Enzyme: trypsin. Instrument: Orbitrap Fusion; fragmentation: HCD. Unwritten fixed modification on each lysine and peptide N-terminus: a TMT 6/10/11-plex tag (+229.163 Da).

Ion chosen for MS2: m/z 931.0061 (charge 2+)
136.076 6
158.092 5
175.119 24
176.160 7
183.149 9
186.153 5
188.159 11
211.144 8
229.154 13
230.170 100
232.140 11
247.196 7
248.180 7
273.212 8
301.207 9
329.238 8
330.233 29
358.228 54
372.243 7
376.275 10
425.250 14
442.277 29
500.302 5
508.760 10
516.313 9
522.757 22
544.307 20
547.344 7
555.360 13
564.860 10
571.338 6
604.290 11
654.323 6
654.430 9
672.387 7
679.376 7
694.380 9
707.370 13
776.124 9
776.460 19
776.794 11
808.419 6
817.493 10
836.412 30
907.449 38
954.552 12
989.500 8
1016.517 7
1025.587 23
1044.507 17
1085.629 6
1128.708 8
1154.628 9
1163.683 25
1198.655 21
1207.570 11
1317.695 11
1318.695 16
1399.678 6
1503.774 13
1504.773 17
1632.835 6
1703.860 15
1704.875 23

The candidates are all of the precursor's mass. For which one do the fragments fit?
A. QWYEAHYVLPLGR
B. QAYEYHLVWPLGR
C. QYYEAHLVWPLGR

QWYEAHYVLPLGR, candidate A.

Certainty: 90%
Peak annotations: 136.076 is Imm-Y, 158.092 is y1-NH3, 175.119 is y1, 183.149 is internal LP-CO, 211.144 is internal LP, 230.170 is tag ion, 232.140 is y2, 330.233 is a1, 358.228 is b1, 425.250 is y4-NH3, 442.277 is y4, 516.313 is a2, 522.757 is b6(2+), 544.307 is b2, 555.360 is y5, 604.290 is b7(2+), 654.430 is y6, 679.376 is a3, 707.370 is b3, 808.419 is a4, 817.493 is y7, 836.412 is b4, 907.449 is b5, 954.552 is y8, 1016.517 is a6, 1025.587 is y9, 1044.507 is b6, 1154.628 is y10, 1207.570 is b7, 1317.695 is y11, 1318.695 is y11 M+1, 1503.774 is y12, 1504.773 is y12 M+1